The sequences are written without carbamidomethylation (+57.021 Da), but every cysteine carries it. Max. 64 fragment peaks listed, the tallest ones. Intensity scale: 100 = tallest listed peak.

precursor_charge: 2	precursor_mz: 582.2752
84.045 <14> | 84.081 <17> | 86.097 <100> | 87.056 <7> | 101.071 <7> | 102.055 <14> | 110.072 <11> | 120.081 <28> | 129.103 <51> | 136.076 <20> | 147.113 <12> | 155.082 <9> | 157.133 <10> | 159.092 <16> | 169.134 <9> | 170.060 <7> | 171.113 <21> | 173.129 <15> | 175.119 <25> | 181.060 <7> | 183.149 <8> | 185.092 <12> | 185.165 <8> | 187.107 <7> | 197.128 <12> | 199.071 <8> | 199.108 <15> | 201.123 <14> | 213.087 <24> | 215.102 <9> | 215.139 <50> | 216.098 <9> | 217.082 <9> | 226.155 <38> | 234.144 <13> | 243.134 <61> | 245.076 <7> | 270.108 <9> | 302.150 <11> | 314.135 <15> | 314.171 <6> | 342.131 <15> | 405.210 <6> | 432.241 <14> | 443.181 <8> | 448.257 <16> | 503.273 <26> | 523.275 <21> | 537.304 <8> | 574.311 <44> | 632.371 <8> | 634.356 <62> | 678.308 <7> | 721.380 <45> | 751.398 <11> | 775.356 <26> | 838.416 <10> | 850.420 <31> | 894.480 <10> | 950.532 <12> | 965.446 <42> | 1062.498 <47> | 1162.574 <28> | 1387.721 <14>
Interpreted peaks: 175.12 y1 +R; 432.24 y3 +AW; 503.27 y4 +A; 574.31 y5 +A; 721.38 y6 +F; 850.42 y7 +E; 965.45 y8 +D; 1062.50 y9 +P; 199.11 b2 +TP; 314.14 b3 +D; 443.18 b4 +E; 171.11 a2; 342.13 int. PDE; 84.05 imm(E-H2O); 102.06 imm(E); 120.08 imm(F); 159.09 imm(W)
Proposed sequence: TPDEFAAAWR, 0.99
PTMs: none
Molecular formula: C53H74N14O16
Monoisotopic mass: 1162.5407 Da
Mass error: -4.2 ppm
Share of listed intensity explained: 33%
Cleavages seen: 8 of 9
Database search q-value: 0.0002
Protein match: ABC transporter domain-containing protein (SMACR_03304, A0A8S9A3W9)
Position in protein: 482-491
Precursor neutral mass: 1162.536 Da
Order not fixed by the main ion series: A8-W9

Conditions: Sampled organism(s): Sordaria macrospora. Protease used: trypsin. Spectrometer: Q Exactive HF. The peak lists were processed by MaxQuant, which moves fragments of known charge to their 1+ m/z.